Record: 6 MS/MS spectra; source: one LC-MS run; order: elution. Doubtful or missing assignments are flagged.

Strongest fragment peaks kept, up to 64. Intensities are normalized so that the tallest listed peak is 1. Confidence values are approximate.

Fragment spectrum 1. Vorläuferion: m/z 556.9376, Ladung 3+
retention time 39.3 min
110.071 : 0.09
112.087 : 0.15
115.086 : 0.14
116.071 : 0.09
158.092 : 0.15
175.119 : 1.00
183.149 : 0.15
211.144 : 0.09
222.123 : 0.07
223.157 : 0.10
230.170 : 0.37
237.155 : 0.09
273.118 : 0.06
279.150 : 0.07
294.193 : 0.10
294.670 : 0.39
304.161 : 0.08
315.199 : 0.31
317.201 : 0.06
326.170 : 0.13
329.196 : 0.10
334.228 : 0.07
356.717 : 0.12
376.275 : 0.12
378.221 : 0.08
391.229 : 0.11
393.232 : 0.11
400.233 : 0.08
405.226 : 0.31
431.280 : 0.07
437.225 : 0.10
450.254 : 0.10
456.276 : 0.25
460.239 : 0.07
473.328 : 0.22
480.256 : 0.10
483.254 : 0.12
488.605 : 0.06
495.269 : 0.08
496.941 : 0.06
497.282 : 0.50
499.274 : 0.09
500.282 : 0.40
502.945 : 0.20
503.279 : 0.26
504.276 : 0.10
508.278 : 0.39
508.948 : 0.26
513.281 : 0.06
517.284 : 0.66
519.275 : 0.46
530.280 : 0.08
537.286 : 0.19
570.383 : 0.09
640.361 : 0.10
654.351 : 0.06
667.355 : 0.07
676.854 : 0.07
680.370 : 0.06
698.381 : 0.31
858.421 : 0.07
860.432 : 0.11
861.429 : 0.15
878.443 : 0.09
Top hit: [TMT6plex]-SRPSM[Oxidation]S[Phospho]PTPLDR [70%]
Peak annotations: 112.087 [R-17 immonium], 158.092 [y1-17], 175.119 [y1], 230.170 [tag ion], 237.155 [b2^2], 273.118 [y2-17], 317.201 [b1], 326.170 [int PLD], 329.196 [b4^2], 437.225 [b6-98^2], 456.276 [b2-17], 483.254 [y4-17], 500.282 [y4], 640.361 [b4-17], 680.370 [y6-18], 698.381 [y6]

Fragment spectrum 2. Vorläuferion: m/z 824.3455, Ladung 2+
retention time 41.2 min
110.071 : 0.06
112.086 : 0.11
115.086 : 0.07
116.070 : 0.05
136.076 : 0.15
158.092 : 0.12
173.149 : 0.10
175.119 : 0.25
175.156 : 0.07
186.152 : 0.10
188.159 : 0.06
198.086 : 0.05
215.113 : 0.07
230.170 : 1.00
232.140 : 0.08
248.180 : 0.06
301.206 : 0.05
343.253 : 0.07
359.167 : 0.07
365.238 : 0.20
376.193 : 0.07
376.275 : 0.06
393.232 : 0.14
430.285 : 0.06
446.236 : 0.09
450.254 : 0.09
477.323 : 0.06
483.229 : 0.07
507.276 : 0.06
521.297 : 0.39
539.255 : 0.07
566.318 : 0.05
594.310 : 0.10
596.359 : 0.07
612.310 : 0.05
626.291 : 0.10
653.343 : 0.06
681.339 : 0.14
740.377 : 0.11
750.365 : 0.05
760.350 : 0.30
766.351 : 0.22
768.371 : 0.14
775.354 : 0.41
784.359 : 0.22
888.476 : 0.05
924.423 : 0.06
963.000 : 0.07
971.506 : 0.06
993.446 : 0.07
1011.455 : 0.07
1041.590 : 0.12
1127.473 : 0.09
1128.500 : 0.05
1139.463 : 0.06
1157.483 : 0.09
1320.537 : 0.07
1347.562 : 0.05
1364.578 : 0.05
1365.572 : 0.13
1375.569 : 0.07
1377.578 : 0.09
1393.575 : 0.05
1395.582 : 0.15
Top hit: [TMT6plex]-YGGSSSSS[Phospho]SYGSGR [70%]; or [TMT6plex]-YGGSSSS[Phospho]SSYGSGR [20%]
Same sequence; the site is what is uncertain.
Peak annotations under the best match: 112.086 [R-17 immonium], 136.076 [Y immonium], 158.092 [y1-17], 175.119 [y1], 215.113 [y2-17], 230.170 [tag ion], 232.140 [y2], 359.167 [y4-17], 365.238 [a1], 376.193 [y4], 393.232 [b1], 450.254 [b2], 507.276 [b3], 539.255 [y5], 594.310 [b4], 626.291 [y6], 653.343 [a5], 681.339 [b5], 740.377 [a6], 750.365 [b6-18], 768.371 [b6], 775.354 [precursor-98^2], 924.423 [b8-98], 1011.455 [b9-98], 1157.483 [y13-98]

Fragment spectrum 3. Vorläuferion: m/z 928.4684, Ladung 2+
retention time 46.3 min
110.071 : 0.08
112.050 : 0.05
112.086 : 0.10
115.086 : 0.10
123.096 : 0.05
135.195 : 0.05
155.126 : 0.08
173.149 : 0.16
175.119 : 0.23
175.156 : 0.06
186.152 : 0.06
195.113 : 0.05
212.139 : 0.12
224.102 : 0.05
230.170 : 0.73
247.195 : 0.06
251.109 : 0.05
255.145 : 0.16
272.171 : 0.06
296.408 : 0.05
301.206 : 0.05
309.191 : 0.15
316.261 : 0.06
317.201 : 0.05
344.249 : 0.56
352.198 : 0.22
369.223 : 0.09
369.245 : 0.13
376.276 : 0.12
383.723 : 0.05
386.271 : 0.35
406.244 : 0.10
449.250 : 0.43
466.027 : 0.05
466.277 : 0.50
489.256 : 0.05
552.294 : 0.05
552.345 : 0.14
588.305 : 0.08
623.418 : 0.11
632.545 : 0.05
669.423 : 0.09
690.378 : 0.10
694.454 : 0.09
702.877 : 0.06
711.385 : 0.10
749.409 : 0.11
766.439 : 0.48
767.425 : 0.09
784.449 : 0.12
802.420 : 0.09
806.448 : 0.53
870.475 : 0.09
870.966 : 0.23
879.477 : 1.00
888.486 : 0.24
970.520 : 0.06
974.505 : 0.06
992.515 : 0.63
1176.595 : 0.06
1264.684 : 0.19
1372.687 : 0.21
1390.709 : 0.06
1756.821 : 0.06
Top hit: [TMT6plex]-RPS[Phospho]VN[Deamidated]GEPGSVPPPR [90%]
Peak annotations: 112.086 [R-17 immonium], 175.119 [y1], 195.113 [int PP], 230.170 [tag ion], 255.145 [y2-17], 272.171 [y2], 352.198 [y3-17], 369.223 [y3], 386.271 [b1], 449.250 [y4-17], 466.277 [y4], 552.345 [b3-98], 766.439 [b5-98], 806.448 [y8], 879.477 [precursor-98^2], 974.505 [y10-18], 992.515 [y10], 1372.687 [y14-98]

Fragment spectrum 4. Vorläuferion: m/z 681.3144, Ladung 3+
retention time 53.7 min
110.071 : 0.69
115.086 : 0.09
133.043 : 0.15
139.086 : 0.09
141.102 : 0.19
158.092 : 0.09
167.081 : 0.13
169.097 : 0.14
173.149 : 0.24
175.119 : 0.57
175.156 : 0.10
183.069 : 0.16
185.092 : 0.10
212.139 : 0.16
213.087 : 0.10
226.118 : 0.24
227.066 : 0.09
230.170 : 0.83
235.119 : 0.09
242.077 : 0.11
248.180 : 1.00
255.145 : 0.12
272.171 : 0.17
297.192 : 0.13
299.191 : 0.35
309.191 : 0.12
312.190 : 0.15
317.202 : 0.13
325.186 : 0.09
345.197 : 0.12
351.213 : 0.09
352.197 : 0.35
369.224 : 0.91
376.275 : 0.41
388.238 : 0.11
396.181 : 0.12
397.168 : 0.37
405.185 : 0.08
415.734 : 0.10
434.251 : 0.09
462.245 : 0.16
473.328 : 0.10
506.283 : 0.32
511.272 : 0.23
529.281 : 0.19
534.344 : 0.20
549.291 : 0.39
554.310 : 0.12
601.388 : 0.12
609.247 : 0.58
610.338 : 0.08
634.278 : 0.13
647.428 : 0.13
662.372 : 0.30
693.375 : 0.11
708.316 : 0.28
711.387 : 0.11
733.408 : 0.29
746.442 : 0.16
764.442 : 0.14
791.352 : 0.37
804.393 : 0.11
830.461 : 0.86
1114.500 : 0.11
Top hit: [TMT6plex]-S[Phospho]PDVTAGC[Carbamidomethyl]DPAGVHPPR [99%]
Peak annotations: 110.071 [H immonium], 133.043 [C(cam) immonium], 141.102 [int PA-28], 158.092 [y1-17], 169.097 [int PA], 175.119 [y1], 185.092 [int PD-28], 213.087 [int PD], 226.118 [int PAG], 230.170 [tag ion], 235.119 [int HP], 255.145 [y2-17], 272.171 [y2], 325.186 [int PAGV], 351.213 [y3-18], 352.197 [y3-17], 369.224 [y3], 397.168 [b1], 415.734 [y8^2], 462.245 [int PAGVH], 506.283 [y4], 511.272 [b3-98], 609.247 [b3], 610.338 [b4-98], 662.372 [y6], 708.316 [b4], 711.387 [b5-98], 733.408 [y7], 791.352 [b5-18], 830.461 [y8], 1114.500 [b9-98]

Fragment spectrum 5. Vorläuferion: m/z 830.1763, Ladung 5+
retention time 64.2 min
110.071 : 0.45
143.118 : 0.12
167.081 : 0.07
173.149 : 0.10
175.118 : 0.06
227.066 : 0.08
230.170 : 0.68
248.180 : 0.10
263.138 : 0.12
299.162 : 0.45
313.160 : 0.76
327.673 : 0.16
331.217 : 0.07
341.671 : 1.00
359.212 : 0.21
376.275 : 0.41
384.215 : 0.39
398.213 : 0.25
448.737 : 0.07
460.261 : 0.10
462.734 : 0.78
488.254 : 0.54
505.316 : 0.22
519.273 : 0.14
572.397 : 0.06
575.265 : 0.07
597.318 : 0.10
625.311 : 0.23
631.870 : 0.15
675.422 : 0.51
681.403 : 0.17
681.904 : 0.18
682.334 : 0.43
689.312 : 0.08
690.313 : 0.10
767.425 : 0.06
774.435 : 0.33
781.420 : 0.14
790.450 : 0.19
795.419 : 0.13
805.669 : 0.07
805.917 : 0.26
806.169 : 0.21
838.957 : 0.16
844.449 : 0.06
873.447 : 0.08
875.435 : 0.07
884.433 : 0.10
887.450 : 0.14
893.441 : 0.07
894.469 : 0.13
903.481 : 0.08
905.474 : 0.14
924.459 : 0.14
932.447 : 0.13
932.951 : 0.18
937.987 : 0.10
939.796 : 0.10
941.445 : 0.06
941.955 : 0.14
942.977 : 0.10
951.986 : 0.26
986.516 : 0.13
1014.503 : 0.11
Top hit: [TMT6plex]-EEHGIELSS[Phospho]PRHS[Phospho]DNPS[Phospho]EEGEVK[TMT6plex]DDGLEK[TMT6plex] [40%]; or [TMT6plex]-EEHGIELS[Phospho]S[Phospho]PRHSDNPS[Phospho]EEGEVK[TMT6plex]DDGLEK[TMT6plex] [25%]; or [TMT6plex]-EEHGIELS[Phospho]SPRHS[Phospho]DNPS[Phospho]EEGEVK[TMT6plex]DDGLEK[TMT6plex] [10%]
Same sequence; the site is what is uncertain.
Peak annotations under the best match: 110.071 [H immonium], 230.170 [tag ion], 313.160 [b3^2], 331.217 [a1], 341.671 [b4^2], 359.212 [b1], 376.275 [y1], 398.213 [b5^2], 460.261 [a2], 462.734 [b6^2], 488.254 [b2], 505.316 [y2], 519.273 [b7^2], 597.318 [a3], 625.311 [b3], 631.870 [y7^2], 675.422 [y4], 681.403 [y8^2], 681.904 [y8^2 13C], 682.334 [b4], 767.425 [a5], 774.435 [y10^2], 790.450 [y5], 795.419 [b5], 838.957 [y11^2], 894.469 [y12-18^2], 903.481 [y12^2], 905.474 [y6], 924.459 [b6], 937.987 [y13-98^2], 986.516 [y14-98^2]

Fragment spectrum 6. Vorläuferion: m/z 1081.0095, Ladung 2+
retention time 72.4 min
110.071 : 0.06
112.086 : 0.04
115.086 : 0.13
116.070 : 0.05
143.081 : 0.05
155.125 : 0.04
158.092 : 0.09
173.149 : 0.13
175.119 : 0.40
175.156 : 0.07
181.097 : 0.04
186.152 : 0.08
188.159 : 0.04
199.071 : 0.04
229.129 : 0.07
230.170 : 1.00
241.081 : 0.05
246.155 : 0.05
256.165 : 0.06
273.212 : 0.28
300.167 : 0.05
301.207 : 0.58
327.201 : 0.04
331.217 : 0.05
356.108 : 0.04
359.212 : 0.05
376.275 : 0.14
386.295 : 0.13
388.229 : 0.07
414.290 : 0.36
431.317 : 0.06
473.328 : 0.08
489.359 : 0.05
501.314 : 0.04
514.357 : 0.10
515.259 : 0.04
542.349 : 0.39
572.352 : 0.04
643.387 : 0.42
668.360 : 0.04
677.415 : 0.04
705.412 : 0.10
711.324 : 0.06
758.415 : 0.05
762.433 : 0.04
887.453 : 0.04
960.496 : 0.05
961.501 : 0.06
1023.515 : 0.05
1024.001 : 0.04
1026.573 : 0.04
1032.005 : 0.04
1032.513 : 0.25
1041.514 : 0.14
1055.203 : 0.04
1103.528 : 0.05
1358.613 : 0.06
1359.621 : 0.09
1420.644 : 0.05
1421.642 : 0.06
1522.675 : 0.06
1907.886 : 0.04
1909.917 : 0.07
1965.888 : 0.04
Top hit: [TMT6plex]-ALQYGS[Phospho]ESEEDAALAAAR [98%]
Peak annotations: 112.086 [R-17 immonium], 115.086 [int AA-28], 143.081 [int AA], 158.092 [y1-17], 175.119 [y1], 229.129 [y2-17], 230.170 [tag ion], 246.155 [y2], 256.165 [int AAL], 273.212 [a1], 300.167 [y3-17], 301.207 [b1], 327.201 [int AALA], 386.295 [a2], 388.229 [y4], 414.290 [b2], 501.314 [y5], 514.357 [a3], 542.349 [b3], 572.352 [y6], 643.387 [y7], 677.415 [a4], 705.412 [b4], 758.415 [y8], 762.433 [b5], 887.453 [y9], 960.496 [b7-98], 961.501 [b7-98 13C], 1032.005 [precursor-98^2], 1103.528 [y11], 1358.613 [y14-98], 1359.621 [y14-98 13C], 1420.644 [b11-98], 1421.642 [b11-98 13C]

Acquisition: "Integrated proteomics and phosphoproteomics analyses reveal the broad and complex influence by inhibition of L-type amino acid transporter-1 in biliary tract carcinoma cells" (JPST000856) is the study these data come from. Organism: Homo sapiens. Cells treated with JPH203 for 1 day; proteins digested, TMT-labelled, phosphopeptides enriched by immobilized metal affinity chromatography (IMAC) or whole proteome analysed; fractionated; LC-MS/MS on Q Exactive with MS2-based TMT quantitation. Experimental condition: strain: HuCCT1; material: biliary tract cancer cells; extract: IMAC phosphopeptide enrichment. Digestion was done with trypsin. What were the spectra measured on? Q Exactive.